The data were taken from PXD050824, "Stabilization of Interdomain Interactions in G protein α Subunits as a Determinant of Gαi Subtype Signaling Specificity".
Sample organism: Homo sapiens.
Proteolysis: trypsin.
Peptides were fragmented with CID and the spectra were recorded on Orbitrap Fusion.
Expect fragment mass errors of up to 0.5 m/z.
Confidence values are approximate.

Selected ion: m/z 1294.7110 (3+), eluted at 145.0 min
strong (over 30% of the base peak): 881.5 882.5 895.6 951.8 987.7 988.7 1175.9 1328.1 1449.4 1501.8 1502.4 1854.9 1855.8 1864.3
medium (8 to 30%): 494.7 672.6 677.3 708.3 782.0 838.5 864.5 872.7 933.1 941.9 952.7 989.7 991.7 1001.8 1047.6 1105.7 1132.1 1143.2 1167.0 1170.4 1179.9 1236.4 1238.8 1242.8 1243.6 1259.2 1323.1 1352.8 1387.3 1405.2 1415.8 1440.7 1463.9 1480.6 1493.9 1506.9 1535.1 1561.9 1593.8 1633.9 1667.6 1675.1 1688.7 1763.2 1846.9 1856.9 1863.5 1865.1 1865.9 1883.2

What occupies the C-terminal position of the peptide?
R, arginine.

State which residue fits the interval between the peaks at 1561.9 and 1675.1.
With a residue mass of 113.1, leucine or isoleucine (L/I) matches the gap of 113.2.

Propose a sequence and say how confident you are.
1. [TMT6plex]-EVK[TMT6plex]GDLENAFLNLVQC[Carbamidomethyl]IQNK[TMT6plex]PLYFADR, probability 99%

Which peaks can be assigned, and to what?
881.5,y7
1238.8,y8
1352.8,y9
1593.8,y11
941.9,y13^2+
1047.6,y15^2+
872.7,b4
987.7,b5
494.7,b5^2+
672.6,b8^2+
708.3,b9^2+
1561.9,b10
1675.1,b11
951.8,b13^2+
1323.1,b19^2+
1501.8,b20^2+
1854.9,b26^2+
864.5,y7-NH3
1463.9,y10-NH3
988.7,b5 13C

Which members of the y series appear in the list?
y7, y8, y9, y11, y13 and y15.

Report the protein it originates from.
Annexin A2 (ANXA2, P07355), residues 247 to 273.

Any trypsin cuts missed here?
1; cleavage was missed after K3.

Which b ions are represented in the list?
b4, b5, b8, b9, b10, b11, b13, b19, b20 and b26.